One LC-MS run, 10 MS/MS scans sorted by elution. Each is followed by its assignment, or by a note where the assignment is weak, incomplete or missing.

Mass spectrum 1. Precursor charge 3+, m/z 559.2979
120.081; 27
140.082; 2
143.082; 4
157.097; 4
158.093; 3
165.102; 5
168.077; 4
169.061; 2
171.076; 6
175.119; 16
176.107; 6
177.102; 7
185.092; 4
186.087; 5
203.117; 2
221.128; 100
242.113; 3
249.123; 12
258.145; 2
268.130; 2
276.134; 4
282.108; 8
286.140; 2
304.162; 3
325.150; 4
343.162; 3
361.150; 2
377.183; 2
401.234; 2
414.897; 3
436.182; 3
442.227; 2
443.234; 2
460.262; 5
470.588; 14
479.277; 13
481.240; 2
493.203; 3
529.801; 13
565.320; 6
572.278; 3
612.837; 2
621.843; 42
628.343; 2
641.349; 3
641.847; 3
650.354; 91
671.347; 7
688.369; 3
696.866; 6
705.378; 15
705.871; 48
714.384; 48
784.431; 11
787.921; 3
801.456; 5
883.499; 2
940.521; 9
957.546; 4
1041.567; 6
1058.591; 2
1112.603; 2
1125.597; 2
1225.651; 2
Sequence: TFQGP(+15.99)ATGVIVERER
Assignment confidence: 90%
Precursor error: +1.8 ppm | Bond coverage: 12 of 14 | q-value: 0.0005 | Protein: Ribulose bisphosphate carboxylase large chain (rbcL, Q9TK52) | Order taken from the database: G8-V9, V11-E12
Assignments: 120.081 -> imm. F | 143.082 -> internal-GP(+15.99)-CO | 157.097 -> internal-GV | 158.093 -> y1-NH3 | 171.076 -> internal-GP(+15.99) | 175.119 -> y1 | 185.092 -> internal-P(+15.99)A | 186.087 -> internal-QG | 221.128 -> a2 | 242.113 -> internal-GP(+15.99)A | 249.123 -> b2 | 258.145 -> internal-TGV | 268.130 -> internal-P(+15.99)AT-H2O | 276.134 -> internal-FQ | 286.140 -> internal-P(+15.99)AT | 304.162 -> y2 | 343.162 -> internal-GP(+15.99)AT | 377.183 -> b3 | 401.234 -> y6^2 | 442.227 -> internal-P(+15.99)ATGV | 443.234 -> y3-NH3 | 460.262 -> y3 | 479.277 -> y8^2 | 529.801 -> y9^2 | 565.320 -> y10^2 | 572.278 -> y4-NH3 | 612.837 -> y11-H2O^2 | 621.843 -> y11^2 | 641.349 -> y12-H2O^2 | 641.847 -> y12-NH3^2 | 650.354 -> y12^2 | 671.347 -> y5-NH3 | 688.369 -> y5 | 705.378 -> y13-H2O^2 | 705.871 -> y13-NH3^2 | 714.384 -> y13^2 | 784.431 -> y6-NH3 | 787.921 -> y14^2 | 801.456 -> y6 | 883.499 -> y7-NH3 | 940.521 -> y8-NH3 | 957.546 -> y8 | 1041.567 -> y9-NH3 | 1058.591 -> y9 | 1112.603 -> y10-NH3 | 1225.651 -> y11-NH3

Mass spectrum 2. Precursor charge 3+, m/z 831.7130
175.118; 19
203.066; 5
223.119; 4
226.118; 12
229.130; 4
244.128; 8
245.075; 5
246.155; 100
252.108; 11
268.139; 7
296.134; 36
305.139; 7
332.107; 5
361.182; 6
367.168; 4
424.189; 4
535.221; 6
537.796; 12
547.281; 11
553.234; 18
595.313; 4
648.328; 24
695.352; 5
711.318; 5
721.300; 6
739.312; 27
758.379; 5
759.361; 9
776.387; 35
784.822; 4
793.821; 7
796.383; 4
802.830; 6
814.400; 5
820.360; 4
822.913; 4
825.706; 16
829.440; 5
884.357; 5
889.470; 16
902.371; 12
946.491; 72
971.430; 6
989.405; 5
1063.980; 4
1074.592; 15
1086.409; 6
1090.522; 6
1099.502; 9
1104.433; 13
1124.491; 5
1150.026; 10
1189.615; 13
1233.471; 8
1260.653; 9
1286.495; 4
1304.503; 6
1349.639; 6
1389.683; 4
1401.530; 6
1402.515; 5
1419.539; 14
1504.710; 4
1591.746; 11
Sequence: H(+57.02)TAGEWYSDEADKGIQTSVDAR
Assignment confidence: 80%
Next best: (+57.02)-HTAGEWYSDEADKGIQTSVDAR (10%)
Too few site-determining ions to place the modification firmly.
Protein: Calreticulin (PHATRDRAFT_41172, B7GDH4)
Assignments, taking the likeliest candidate: 175.118 -> y1 | 203.066 -> internal-SD | 229.130 -> y2-NH3 | 244.128 -> internal-DK | 245.075 -> internal-DE | 246.155 -> y2 | 268.139 -> a2 | 296.134 -> b2 | 332.107 -> internal-SDE | 361.182 -> y3 | 367.168 -> b3 | 424.189 -> b4 | 535.221 -> b5-H2O | 537.796 -> y10^2 | 547.281 -> y5 | 553.234 -> b5 | 595.313 -> y11^2 | 648.328 -> y6 | 695.352 -> y13^2 | 711.318 -> a6 | 721.300 -> b6-H2O | 739.312 -> b6 | 758.379 -> y7-H2O | 759.361 -> y7-NH3 | 776.387 -> y7 | 793.821 -> b14-H2O^2 | 796.383 -> y15^2 | 802.830 -> b14^2 | 825.706 -> prec-H2O^3 | 884.357 -> b7-H2O | 889.470 -> y8 | 902.371 -> b7 | 946.491 -> y9 | 989.405 -> b8 | 1063.980 -> y19^2 | 1074.592 -> y10 | 1099.502 -> y20^2 | 1104.433 -> b9 | 1124.491 -> b20^2 | 1150.026 -> y21^2 | 1189.615 -> y11 | 1233.471 -> b10 | 1260.653 -> y12 | 1286.495 -> b11-H2O | 1304.503 -> b11 | 1389.683 -> y13 | 1401.530 -> b12-H2O | 1419.539 -> b12 | 1504.710 -> y14 | 1591.746 -> y15

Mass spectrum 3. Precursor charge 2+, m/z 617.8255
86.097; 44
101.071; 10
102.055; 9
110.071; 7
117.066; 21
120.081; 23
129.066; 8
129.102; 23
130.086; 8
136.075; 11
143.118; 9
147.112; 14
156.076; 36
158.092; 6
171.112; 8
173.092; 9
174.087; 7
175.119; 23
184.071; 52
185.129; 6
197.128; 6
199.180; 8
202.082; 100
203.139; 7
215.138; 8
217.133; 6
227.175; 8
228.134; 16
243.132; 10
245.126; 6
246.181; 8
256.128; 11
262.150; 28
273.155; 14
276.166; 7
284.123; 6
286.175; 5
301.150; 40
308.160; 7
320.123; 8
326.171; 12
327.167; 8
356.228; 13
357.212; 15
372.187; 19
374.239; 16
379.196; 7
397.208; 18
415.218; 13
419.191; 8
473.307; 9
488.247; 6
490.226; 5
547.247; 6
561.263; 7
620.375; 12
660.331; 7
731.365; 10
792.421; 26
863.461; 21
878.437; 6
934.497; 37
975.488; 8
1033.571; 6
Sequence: (+57.02)-SGVAAGDFVQVK
Assignment confidence: 75%
Assignments: 101.071 -> imm. Q | 117.066 -> a1 | 120.081 -> imm. F | 129.066 -> internal-AG | 129.102 -> y1-H2O | 130.086 -> y1-NH3 | 143.118 -> internal-VA-CO | 147.112 -> y1 | 171.112 -> internal-VA | 174.087 -> a2 | 184.071 -> b2-H2O | 202.082 -> b2 | 228.134 -> internal-VQ | 246.181 -> y2 | 273.155 -> a3 | 301.150 -> b3 | 320.123 -> internal-GDF | 356.228 -> y3-H2O | 357.212 -> y3-NH3 | 372.187 -> b4 | 374.239 -> y3 | 419.191 -> internal-GDFV | 473.307 -> y4 | 490.226 -> internal-DFVQ | 620.375 -> y5 | 792.421 -> y7 | 863.461 -> y8 | 934.497 -> y9 | 1033.571 -> y10

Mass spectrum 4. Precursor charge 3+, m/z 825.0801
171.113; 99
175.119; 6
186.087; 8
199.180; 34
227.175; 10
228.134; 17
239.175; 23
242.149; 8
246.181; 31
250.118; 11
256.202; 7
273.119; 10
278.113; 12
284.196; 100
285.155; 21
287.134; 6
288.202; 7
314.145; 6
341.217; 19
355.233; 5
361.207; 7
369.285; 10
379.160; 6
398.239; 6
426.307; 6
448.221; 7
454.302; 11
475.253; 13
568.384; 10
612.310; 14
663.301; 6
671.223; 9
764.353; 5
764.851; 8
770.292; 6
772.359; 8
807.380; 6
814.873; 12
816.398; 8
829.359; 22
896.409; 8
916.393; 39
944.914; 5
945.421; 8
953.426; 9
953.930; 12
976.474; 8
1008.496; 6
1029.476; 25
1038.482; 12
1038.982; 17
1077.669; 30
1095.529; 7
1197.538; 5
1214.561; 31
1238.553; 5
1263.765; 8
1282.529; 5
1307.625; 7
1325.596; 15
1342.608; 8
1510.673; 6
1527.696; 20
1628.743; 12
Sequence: AVLIGINYTGQQGQLSGC(+57.02)HNDVK as its M+1 isotope
Assignment confidence: 70%
Next best: AVLIGIN(+0.98)YTGQQGQLSGC(+57.02)HNDVK (15%)
Deamidation and a 13C precursor both add about 1 Da.
Protein: Peptidase C14 caspase domain-containing protein (PTTT1_LOCUS21816, A0A8J9TCA6)
Assignments, taking the likeliest candidate: 171.113 -> b2 | 186.087 -> internal-GQ | 199.180 -> internal-LI-CO | 227.175 -> internal-LI | 228.134 -> internal-IN | 242.149 -> internal-QL | 246.181 -> y2 | 250.118 -> internal-NY-CO | 256.202 -> a3 | 278.113 -> internal-NY | 284.196 -> b3 | 285.155 -> internal-GIN | 287.134 -> internal-TGQ | 314.145 -> internal-GQQ | 361.207 -> y3 | 379.160 -> internal-NYT | 398.239 -> internal-IGIN | 426.307 -> a5 | 448.221 -> internal-GINY | 454.302 -> b5 | 475.253 -> y4 | 612.310 -> y5 | 663.301 -> y12-NH3^2 | 764.353 -> y14^2 | 764.851 -> y14^2+i | 814.873 -> y15^2 | 829.359 -> y7 | 896.409 -> y16^2 | 916.393 -> y8 | 944.914 -> y17-NH3^2 | 945.421 -> y17-NH3^2+i | 953.426 -> y17^2 | 953.930 -> y17^2+i | 1029.476 -> y9 | 1038.482 -> y19^2 | 1038.982 -> y19^2+i | 1197.538 -> y11-NH3 | 1214.561 -> y11 | 1325.596 -> y12-NH3 | 1342.608 -> y12 | 1510.673 -> y14-NH3 | 1527.696 -> y14 | 1628.743 -> y15

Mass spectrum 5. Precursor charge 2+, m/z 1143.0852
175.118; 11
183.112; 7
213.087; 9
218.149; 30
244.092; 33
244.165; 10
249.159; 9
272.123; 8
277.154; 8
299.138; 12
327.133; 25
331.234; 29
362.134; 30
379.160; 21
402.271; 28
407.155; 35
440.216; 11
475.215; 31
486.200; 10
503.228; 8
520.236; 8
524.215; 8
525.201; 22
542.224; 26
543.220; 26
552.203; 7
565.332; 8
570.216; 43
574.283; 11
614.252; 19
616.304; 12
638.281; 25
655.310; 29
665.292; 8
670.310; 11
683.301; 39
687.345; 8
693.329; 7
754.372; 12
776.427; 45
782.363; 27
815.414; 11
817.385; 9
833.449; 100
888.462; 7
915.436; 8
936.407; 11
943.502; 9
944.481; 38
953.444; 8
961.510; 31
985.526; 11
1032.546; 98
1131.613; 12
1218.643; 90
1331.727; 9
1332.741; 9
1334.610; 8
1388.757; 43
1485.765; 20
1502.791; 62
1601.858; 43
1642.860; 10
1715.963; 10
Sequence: GGEYYLVNGISVAQGPNYALAK as its M+1 isotope
Assignment confidence: 99%
Bond coverage: 17 of 21 | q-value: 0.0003 | Protein: very-long-chain (3R)-3-hydroxyacyl-CoA dehydratase (PHATRDRAFT_44831, B7FVT1) | Order taken from the database: G1-E3, P16-N17, A21-K22
Assignments: 218.149 -> y2 | 244.092 -> b3 | 249.159 -> internal-YL-CO | 277.154 -> internal-YL | 299.138 -> internal-YY-CO | 327.133 -> internal-YY | 331.234 -> y3 | 379.160 -> a4 | 402.271 -> y4 | 407.155 -> b4 | 440.216 -> internal-YYL | 542.224 -> a5 | 552.203 -> b5-H2O | 565.332 -> y5 | 570.216 -> b5 | 655.310 -> a6 | 665.292 -> b6-H2O | 683.301 -> b6 | 754.372 -> a7 | 776.427 -> y7 | 782.363 -> b7 | 833.449 -> y8 | 936.407 -> b9-NH3 | 944.481 -> y9-NH3 | 961.510 -> y9 | 1032.546 -> y10 | 1131.613 -> y11 | 1218.643 -> y12 | 1331.727 -> y13 | 1332.741 -> y13+i | 1388.757 -> y14 | 1485.765 -> y15-NH3 | 1502.791 -> y15 | 1601.858 -> y16

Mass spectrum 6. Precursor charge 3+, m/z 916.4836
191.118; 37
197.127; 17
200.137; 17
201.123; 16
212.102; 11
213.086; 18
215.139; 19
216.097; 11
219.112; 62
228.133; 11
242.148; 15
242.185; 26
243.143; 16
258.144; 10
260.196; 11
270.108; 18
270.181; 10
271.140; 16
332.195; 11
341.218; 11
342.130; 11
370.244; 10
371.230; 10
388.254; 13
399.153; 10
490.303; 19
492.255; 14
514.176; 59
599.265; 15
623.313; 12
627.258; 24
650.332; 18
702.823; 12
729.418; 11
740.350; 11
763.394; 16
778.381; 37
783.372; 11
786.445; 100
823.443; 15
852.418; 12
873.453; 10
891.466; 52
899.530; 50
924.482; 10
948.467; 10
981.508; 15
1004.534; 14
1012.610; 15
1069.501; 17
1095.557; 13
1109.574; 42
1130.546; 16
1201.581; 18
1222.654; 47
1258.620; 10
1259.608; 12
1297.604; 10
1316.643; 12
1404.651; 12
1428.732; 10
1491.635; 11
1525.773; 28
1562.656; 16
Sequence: AFLPGSHLTGQLPD(+57.02)EDLIGNNLQLK
Assignment confidence: 25%
Next best: AFLPGSHLTGQLPDED(+57.02)LIGNNLQLK (25%); AFLPGSHLTGQLPDE(+57.02)DLIGNNLQLK (25%)
Too few site-determining ions to place the modification firmly.
Assignments, taking the likeliest candidate: 191.118 -> a2 | 197.127 -> internal-LT-H2O | 200.137 -> internal-NL-CO | 215.139 -> internal-LT | 219.112 -> b2 | 228.133 -> internal-NL | 242.148 -> internal-QL | 242.185 -> y2-H2O | 260.196 -> y2 | 270.108 -> internal-PD(+57.02) | 332.195 -> b3 | 370.244 -> y3-H2O | 371.230 -> y3-NH3 | 388.254 -> y3 | 399.153 -> internal-PD(+57.02)E | 492.255 -> internal-PGSHL | 514.176 -> internal-PD(+57.02)ED | 627.258 -> internal-PD(+57.02)EDL | 729.418 -> y6 | 763.394 -> y13^2 | 786.445 -> y7 | 823.443 -> b8 | 899.530 -> y8 | 924.482 -> b9 | 981.508 -> b10 | 1012.610 -> y9 | 1109.574 -> b11 | 1222.654 -> b12 | 1428.732 -> y12 | 1525.773 -> y13

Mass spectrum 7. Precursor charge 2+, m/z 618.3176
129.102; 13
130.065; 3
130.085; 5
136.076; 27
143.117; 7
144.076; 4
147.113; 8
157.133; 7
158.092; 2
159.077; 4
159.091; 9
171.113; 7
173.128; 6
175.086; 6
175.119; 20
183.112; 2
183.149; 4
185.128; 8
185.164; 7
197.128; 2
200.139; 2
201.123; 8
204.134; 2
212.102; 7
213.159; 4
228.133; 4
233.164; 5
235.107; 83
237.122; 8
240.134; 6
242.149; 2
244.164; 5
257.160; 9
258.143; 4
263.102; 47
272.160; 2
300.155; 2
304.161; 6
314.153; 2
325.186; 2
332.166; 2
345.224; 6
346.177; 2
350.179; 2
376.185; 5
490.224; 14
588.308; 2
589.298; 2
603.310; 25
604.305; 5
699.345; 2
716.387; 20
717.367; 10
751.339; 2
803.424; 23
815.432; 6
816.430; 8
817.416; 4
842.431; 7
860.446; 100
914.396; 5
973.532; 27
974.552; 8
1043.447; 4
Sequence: DFLGSLLE(+57.02)ER
Assignment confidence: 70%
Assignments: 143.117 -> internal-LG-CO | 158.092 -> y1-NH3 | 171.113 -> internal-LG | 173.128 -> internal-SL-CO | 175.119 -> y1 | 183.112 -> internal-SL-H2O | 201.123 -> internal-SL | 235.107 -> a2 | 240.134 -> internal-LGS-H2O | 258.143 -> internal-LGS | 263.102 -> b2 | 272.160 -> internal-LE(+57.02)-CO | 300.155 -> internal-LE(+57.02) | 304.161 -> y2 | 376.185 -> b3 | 490.224 -> y3 | 603.310 -> y4 | 716.387 -> y5 | 803.424 -> y6 | 842.431 -> y7-H2O | 860.446 -> y7 | 973.532 -> y8

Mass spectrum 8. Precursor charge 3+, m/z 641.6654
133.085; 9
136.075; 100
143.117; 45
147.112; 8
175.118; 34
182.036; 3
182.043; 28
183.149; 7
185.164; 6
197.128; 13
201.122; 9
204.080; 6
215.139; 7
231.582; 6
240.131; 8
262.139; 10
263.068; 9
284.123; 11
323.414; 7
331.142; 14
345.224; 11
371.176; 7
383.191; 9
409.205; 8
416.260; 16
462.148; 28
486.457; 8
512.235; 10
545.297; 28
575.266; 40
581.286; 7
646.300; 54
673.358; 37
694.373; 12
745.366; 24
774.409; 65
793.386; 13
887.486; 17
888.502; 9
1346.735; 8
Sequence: (+57.02)-IC(+57.02)MLAVAGYLTQEAGIR
Assignment confidence: 90%
Precursor error: -0.5 ppm | Bond coverage: 11 of 16 | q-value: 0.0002 | Order taken from the database: I1-C2, M3-L4, A7-Y9, G15-I16
Assignments: 136.075 -> imm. Y | 143.117 -> a1 | 175.118 -> y1 | 197.128 -> internal-LT-H2O | 215.139 -> internal-LT | 331.142 -> b2 | 345.224 -> y3 | 416.260 -> y4 | 545.297 -> y5 | 575.266 -> b4 | 581.286 -> y11-NH3^2 | 646.300 -> b5 | 673.358 -> y6 | 745.366 -> b6 | 774.409 -> y7 | 887.486 -> y8

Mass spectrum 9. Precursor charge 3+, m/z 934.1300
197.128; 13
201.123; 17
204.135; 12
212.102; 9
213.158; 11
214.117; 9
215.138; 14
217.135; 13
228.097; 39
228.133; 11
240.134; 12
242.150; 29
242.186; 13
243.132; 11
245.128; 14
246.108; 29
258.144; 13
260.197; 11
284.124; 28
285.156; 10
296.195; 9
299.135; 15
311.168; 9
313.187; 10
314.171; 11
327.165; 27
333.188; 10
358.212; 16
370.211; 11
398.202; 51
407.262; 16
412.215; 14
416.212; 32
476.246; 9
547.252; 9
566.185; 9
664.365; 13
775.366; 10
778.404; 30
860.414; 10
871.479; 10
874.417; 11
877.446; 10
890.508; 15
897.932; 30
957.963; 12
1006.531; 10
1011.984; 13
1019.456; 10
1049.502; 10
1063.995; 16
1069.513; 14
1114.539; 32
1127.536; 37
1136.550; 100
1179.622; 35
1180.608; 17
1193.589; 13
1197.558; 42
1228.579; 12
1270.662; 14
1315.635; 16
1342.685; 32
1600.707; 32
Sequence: AVSSALPFLSINPTSGVDLDNAGEFLK plus a calcium ion in place of two protons (+37.947 Da), site not determined
Assignment confidence: 40%
Assignments: 204.135 -> y3^2 | 228.097 -> internal-SSA-H2O | 240.134 -> b3-H2O | 242.186 -> y2-H2O | 246.108 -> internal-SSA | 258.144 -> b3 | 260.197 -> y2 | 327.165 -> b4-H2O | 358.212 -> internal-LPF | 398.202 -> b5-H2O | 407.262 -> y3 | 412.215 -> internal-SINP | 416.212 -> b5 | 664.365 -> y6 | 778.404 -> y7 | 1006.531 -> y9 | 1127.536 -> y21-H2O^2 | 1136.550 -> y21^2 | 1315.635 -> y25^2 | 1600.707 -> y15

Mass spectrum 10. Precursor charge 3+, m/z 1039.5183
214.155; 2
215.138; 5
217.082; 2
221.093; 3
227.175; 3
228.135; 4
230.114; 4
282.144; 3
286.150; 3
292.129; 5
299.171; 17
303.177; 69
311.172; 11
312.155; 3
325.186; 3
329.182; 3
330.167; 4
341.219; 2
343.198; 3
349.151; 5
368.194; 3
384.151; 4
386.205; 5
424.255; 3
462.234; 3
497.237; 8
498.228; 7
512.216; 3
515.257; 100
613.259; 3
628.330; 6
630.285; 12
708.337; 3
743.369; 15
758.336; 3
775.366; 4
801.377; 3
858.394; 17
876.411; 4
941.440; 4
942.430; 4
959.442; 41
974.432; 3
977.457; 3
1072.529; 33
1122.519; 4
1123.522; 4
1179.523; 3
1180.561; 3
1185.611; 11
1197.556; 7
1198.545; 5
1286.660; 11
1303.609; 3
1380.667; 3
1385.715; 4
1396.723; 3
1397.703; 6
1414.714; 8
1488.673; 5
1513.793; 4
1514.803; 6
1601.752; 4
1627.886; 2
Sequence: NALSEIM(+15.99)TTYGYQIVQTLITDLDPDQR as its M+2 isotope
Assignment confidence: 99%
Bond coverage: 19 of 26 | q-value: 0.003 | Protein: Band 7 domain-containing protein (PHATRDRAFT_19805, B7FXB1) | Order taken from the database: N1-L3, E5-I6, Y10-G11, Y12-Q13, P24-D25, Q26-R27
Assignments: 215.138 -> internal-TL | 217.082 -> internal-SE | 221.093 -> internal-YG | 227.175 -> internal-LI | 228.135 -> internal-VQ | 230.114 -> internal-QT | 282.144 -> b3-NH3 | 286.150 -> y2-NH3 | 292.129 -> internal-YQ | 299.171 -> b3 | 303.177 -> y2 | 311.172 -> internal-VQT-H2O | 312.155 -> internal-LSE-H2O | 325.186 -> internal-QTL-H2O | 329.182 -> internal-VQT | 330.167 -> internal-LSE | 341.219 -> internal-QIV | 343.198 -> internal-QTL | 349.151 -> internal-GYQ | 368.194 -> b4-H2O | 386.205 -> b4 | 462.234 -> internal-GYQI | 497.237 -> b5-H2O | 512.216 -> internal-YGYQ | 515.257 -> y4 | 613.259 -> y5-NH3 | 628.330 -> b6 | 630.285 -> y5 | 743.369 -> y6 | 758.336 -> b7-NH3 | 775.366 -> b7 | 858.394 -> y7 | 876.411 -> b8 | 941.440 -> y8-H2O | 959.442 -> y8 | 977.457 -> b9 | 1072.529 -> y9 | 1122.519 -> b10-H2O | 1123.522 -> b10-H2O+i | 1185.611 -> y10 | 1197.556 -> b11 | 1286.660 -> y11 | 1397.703 -> y12-NH3 | 1414.714 -> y12 | 1488.673 -> b13 | 1513.793 -> y13 | 1514.803 -> y13+i | 1601.752 -> b14

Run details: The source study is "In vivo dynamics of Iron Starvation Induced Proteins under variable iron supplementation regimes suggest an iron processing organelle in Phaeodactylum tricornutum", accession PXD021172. Material from Phaeodactylum tricornutum was analysed. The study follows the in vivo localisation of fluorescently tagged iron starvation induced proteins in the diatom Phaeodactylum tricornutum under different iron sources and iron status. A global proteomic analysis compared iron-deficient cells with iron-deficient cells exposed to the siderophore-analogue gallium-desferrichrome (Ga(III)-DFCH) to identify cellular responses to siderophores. Sample conditions: material: cells. Digestion: trypsin. MS/MS acquired on Q Exactive Plus.